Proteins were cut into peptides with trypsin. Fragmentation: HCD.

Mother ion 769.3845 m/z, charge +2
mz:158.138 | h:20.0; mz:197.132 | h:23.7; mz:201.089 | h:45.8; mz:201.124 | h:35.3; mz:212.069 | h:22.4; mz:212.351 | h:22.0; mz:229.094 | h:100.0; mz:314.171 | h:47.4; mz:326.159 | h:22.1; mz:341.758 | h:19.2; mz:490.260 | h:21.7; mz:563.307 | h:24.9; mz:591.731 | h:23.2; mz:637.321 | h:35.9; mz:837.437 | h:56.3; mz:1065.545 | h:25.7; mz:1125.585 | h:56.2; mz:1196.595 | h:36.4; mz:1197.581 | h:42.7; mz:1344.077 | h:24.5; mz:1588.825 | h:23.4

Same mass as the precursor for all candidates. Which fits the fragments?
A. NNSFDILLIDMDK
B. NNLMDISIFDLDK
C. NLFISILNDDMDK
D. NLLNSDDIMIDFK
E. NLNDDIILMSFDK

NNLMDISIFDLDK, listed as B. Match counts for b and y ions: 1 for A, 6 for B, 0 for C, 0 for D and 1 for E.

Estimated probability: 0.99
Assigned peaks: 490.260 -> y4; 637.321 -> y5; 837.437 -> y7; 1065.545 -> y9; 1196.595 -> y10; 229.094 -> b2; 212.069 -> b2-NH3; 201.124 -> int. IS